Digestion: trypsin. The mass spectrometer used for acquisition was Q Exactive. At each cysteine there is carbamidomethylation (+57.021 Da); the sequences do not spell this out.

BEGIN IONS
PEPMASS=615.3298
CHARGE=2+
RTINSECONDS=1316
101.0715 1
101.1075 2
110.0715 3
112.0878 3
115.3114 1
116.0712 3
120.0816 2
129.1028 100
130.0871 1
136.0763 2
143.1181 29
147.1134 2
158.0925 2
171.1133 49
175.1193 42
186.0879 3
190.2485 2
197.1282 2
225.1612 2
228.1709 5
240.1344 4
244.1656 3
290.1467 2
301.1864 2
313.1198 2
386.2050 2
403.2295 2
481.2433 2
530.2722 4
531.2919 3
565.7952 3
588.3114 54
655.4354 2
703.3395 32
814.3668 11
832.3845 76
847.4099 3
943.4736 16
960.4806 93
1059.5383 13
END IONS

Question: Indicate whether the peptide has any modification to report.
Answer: Yes, the peptide carries deamidation on N6.

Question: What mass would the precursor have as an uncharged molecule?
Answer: First m/z − 1.00728, then × 2: 1228.645 Da.

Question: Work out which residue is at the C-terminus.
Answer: R (arginine).

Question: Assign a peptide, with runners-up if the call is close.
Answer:
1. VAVKEN[Deamidated]GQLDR (0.99)

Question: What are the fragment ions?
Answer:
  101.0715 imm(Q)
  101.1075 imm(K)
  112.0878 imm(R-NH3)
  143.1181 a2
  158.0925 y1-NH3
  171.1133 b2
  175.1193 y1
  186.0879 internal GQ
  228.1709 internal VK
  290.1467 y2
  386.2050 y3-NH3
  403.2295 y3
  530.2722 y9^2
  531.2919 y4
  565.7952 y10^2
  588.3114 y5
  703.3395 y6
  814.3668 y7-H2O
  832.3845 y7
  960.4806 y8
  1059.5383 y9

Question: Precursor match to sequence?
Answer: We calculate m/z 615.3279, so the error is +3.2 ppm.